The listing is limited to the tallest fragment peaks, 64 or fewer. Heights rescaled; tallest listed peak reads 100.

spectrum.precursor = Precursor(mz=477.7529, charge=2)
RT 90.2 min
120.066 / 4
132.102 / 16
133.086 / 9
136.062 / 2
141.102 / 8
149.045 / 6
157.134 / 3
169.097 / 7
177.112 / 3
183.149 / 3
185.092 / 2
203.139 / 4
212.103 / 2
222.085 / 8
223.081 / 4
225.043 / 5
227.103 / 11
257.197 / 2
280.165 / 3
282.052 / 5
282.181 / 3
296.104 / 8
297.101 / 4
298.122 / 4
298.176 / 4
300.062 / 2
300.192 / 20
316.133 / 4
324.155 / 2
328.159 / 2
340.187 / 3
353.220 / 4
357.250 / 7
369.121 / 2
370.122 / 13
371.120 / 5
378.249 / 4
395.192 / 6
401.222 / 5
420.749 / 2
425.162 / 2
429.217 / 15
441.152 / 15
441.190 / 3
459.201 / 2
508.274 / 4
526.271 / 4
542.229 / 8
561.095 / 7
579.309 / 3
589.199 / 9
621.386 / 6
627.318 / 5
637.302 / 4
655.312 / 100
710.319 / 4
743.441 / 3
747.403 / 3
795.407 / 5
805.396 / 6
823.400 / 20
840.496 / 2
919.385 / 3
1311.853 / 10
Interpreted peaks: y1 +L 132.102 | y2 +A 203.139 | y3 +P 300.192 | b3 +LPS 298.176 | b4 +M 429.217 | b5 +P 526.271 | b6 +E 655.312 | b8 +PA 823.400 | y3-H2O 282.181 | y5-H2O 508.274 | b3-H2O 280.165 | b6-H2O 637.302 | b8-H2O 805.396 | a2 183.149 | a4 401.222 | a6 627.318 | a8 795.407 | internal-PA-CO 141.102 | internal-PA 169.097 | internal-PS 185.092 | internal-PE 227.103 | internal-PSM-H2O 298.122 | internal-PSM 316.133 | internal-PEP 324.155 | internal-PEPA 395.192 | internal-PSMPE 542.229
Suggested sequence: LPSMPEPAL [98%]
Calculated mass: 953.4892 Da | Share of listed intensity explained: 60% | Backbone bonds with an ion: 6 of 8 | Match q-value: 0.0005 | Residues the ladder does not order: L1-S3

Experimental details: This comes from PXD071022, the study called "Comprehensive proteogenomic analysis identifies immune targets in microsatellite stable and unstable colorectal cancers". The origin of the sample is Homo sapiens. Enzyme field: none; sample not digested. Run on Orbitrap Ascend.